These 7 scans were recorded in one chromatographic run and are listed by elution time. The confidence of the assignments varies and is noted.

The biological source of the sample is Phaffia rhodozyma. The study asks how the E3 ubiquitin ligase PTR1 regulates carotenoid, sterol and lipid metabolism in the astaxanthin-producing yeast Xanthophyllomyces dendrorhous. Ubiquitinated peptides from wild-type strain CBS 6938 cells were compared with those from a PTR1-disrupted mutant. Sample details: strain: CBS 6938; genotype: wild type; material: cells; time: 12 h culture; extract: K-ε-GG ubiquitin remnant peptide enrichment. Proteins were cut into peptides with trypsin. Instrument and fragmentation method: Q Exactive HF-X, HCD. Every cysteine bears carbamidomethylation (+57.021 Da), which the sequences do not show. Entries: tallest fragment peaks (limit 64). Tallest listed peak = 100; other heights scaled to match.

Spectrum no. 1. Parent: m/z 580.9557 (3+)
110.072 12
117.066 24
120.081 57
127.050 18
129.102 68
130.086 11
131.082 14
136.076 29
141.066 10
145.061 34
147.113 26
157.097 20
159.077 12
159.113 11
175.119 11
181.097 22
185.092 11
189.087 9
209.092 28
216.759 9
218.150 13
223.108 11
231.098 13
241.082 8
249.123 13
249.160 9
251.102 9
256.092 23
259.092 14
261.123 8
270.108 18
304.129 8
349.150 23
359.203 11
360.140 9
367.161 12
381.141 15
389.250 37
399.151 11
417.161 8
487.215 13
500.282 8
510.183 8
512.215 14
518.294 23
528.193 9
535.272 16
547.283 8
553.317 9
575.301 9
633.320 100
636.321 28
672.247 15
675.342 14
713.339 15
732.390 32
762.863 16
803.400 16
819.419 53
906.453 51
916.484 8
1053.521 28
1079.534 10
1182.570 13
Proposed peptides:
  EPASYLSNK[+114.0429]TSTAEK at M+1: 0.85
  something else: 0.15
Intensity explained: 20%
Order not shown by the fragments: E1-L6, S7-K9, S11-E14
Peak labels: y1-H2O at 129.102 | y1-NH3 at 130.086 | immonium Y at 136.076 | y1 at 147.113 | b2-H2O at 209.092 | b4-H2O at 367.161 | y5 at 535.272 | y6 at 636.321 | y12-NH3(2+) at 713.339 | y9 at 1079.534

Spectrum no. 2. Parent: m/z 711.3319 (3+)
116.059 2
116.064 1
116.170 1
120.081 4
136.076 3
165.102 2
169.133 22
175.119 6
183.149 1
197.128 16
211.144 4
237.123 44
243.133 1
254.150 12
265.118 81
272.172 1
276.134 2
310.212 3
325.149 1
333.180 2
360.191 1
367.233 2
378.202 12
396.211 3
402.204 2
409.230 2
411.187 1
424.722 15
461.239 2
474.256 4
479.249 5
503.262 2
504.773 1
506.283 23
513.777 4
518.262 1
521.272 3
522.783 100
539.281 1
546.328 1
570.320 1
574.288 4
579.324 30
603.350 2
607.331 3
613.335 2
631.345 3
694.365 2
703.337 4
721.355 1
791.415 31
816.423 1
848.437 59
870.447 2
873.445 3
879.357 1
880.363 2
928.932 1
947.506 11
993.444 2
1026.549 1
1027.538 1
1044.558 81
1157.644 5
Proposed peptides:
  FQNVNHGPSDYGLESSQPR: 0.85
  something else: 0.15
Mass error: +0.9 ppm
Intensity explained: 4%
Peptide ends: one end was not made by the enzyme
Order not shown by the fragments: F1-Q2, N3-Y11, E14-Q17
Peak labels: immonium F at 120.081 | immonium Y at 136.076 | y1 at 175.119 | y2 at 272.172 | b2 at 276.134 | y6 at 703.337 | y7 at 816.423 | y8 at 873.445 | y17(2+) at 928.932

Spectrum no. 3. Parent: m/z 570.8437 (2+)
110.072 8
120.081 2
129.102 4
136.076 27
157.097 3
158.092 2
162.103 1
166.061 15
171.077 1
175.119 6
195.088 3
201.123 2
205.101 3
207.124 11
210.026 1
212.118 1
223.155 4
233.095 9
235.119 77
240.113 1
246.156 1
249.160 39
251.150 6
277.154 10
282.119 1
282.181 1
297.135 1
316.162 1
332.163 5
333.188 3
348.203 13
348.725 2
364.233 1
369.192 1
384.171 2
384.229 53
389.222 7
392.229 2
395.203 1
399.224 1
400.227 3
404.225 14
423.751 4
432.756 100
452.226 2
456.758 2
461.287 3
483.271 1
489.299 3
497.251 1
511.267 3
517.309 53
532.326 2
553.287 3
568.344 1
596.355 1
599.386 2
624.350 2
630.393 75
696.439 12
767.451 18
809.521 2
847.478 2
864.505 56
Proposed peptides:
  TMVLPPLK[+114.0429]K: 0.25
  something else: 0.75
Peak labels: y1-H2O at 129.102 | a2 at 205.101 | b2 at 233.095 | b3 at 332.163 | y5(2+) at 348.725 | y4 at 599.386 | y5 at 696.439 | y6 at 809.521

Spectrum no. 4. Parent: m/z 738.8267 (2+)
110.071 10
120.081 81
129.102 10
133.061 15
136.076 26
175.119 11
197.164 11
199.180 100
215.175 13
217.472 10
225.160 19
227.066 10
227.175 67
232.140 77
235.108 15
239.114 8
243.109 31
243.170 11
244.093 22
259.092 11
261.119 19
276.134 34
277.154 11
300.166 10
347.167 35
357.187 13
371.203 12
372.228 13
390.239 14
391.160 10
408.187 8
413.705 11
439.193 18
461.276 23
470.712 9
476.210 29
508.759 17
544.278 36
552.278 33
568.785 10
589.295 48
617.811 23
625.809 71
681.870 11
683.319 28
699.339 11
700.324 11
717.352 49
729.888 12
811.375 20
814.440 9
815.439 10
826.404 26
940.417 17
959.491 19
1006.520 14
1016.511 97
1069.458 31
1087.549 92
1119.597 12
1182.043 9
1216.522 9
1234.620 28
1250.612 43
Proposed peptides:
  THAELMQEEFQN: 0.99
Mass error: +2.5 ppm
Intensity explained: 23%
Peptide ends: one end was not made by the enzyme
Order not shown by the fragments: T1-H2, A3-E4
Peak labels: immonium H at 110.071 | immonium F at 120.081 | y1 at 133.061 | b2 at 239.114 | y2-H2O at 243.109 | y2-NH3 at 244.093 | y2 at 261.119 | y3-NH3 at 391.160 | y3 at 408.187 | b4 at 439.193 | b8(2+) at 470.712 | b5 at 552.278 | b6 at 683.319 | b7 at 811.375 | b8 at 940.417 | b9 at 1069.458 | b10 at 1216.522

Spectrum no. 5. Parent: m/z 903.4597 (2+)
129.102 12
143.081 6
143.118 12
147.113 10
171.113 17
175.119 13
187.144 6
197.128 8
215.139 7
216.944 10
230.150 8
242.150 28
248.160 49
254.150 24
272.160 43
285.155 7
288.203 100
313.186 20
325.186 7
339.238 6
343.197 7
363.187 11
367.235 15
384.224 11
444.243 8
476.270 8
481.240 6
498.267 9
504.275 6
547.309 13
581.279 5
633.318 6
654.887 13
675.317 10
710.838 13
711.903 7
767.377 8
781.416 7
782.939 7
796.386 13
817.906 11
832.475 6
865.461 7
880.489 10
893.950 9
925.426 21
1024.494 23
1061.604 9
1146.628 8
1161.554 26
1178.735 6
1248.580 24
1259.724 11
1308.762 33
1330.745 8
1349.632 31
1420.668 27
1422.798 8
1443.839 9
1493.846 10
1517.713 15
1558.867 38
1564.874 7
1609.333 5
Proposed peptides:
  GITIATSHVEYETDLR at M+1: 0.99
Intensity explained: 54%
Order not shown by the fragments: G1-I2, T13-D14
Peak labels: a2 at 143.118 | b2 at 171.113 | y1 at 175.119 | internal IT-CO at 187.144 | internal IT-H2O at 197.128 | internal IT at 215.139 | b3-H2O at 254.150 | b3 at 272.160 | y2 at 288.203 | b4-H2O at 367.235 | y4 at 504.275 | y9(2+) at 581.279 | y5 at 633.318 | y11(2+) at 675.317 | y12(2+) at 710.838 | y13(2+) at 767.377 | b8 at 781.416 | y6 at 796.386 | y14(2+) at 817.906 | b9 at 880.489 | precursor-H2O(2+) at 893.950 | y7 at 925.426 | y8 at 1024.494 | y9 at 1161.554 | y10 at 1248.580 | y11 at 1349.632 | y12 at 1420.668 | b14 at 1517.713

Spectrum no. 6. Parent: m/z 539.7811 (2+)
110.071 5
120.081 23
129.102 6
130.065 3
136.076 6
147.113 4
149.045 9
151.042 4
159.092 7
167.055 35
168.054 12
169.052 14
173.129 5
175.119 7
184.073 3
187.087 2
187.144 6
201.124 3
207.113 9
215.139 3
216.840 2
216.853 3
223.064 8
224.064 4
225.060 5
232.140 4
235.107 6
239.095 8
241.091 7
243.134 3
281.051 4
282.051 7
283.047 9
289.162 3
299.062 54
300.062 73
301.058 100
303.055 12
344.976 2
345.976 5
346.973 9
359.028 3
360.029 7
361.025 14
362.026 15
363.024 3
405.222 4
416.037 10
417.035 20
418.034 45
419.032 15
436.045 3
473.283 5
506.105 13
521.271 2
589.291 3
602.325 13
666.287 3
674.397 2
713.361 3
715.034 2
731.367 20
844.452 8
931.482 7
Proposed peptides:
  FSIEEAINR: 0.90
Mass error: +2.0 ppm
Intensity explained: 15%
Peptide ends: one end was not made by the enzyme
Order not shown by the fragments: A6-I7
Peak labels: immonium F at 120.081 | y1 at 175.119 | a2 at 207.113 | b2 at 235.107 | y2 at 289.162 | y4 at 473.283 | y5 at 602.325 | y6-H2O at 713.361 | y6 at 731.367 | y7 at 844.452 | y8 at 931.482

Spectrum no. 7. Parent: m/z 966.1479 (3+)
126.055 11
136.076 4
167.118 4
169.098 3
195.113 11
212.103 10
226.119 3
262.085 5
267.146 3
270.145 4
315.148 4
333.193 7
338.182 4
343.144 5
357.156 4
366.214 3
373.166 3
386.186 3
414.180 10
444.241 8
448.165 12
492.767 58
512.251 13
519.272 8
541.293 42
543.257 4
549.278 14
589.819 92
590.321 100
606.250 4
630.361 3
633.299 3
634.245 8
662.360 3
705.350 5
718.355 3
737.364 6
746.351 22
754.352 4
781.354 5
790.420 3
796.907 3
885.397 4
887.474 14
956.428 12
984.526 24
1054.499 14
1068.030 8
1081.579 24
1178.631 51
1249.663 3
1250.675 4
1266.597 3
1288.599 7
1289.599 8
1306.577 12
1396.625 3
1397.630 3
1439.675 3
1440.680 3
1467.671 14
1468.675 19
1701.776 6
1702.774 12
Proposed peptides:
  YAPPPGYPQGPYPGGM[+15.9949]APPPPGAIPGGYR at M+1: 0.85
  YAPPPGYPQGPYP[+15.9949]GGMAPPPPGAIPGGYR at M+1: 0.05
Intensity explained: 70%
Order not shown by the fragments: Y1-Y7, P8-Y12, P13-M16, G22-A23, P25-G27, Y28-R29
Peak labels (first sequence): immonium Y at 136.076 | internal PP-CO at 167.118 | internal AP at 169.098 | internal PP at 195.113 | internal PGG at 212.103 | internal PQ at 226.119 | internal GGM[+15.9949] at 262.085 | y2 at 338.182 | y9(2+) at 444.241 | y10(2+) at 492.767 | internal PPPGY at 512.251 | y11(2+) at 541.293 | internal PGYPQ at 543.257 | y5 at 549.278 | y12(2+) at 589.819 | y12(2+) M+1 at 590.321 | y6 at 662.360 | a7 at 718.355 | b7 at 746.351 | y8 at 790.420 | y9 at 887.474 | y10 at 984.526 | y11 at 1081.579 | y12 at 1178.631 | y13 at 1249.663 | y13 M+1 at 1250.675 | b12 at 1288.599 | b12 M+1 at 1289.599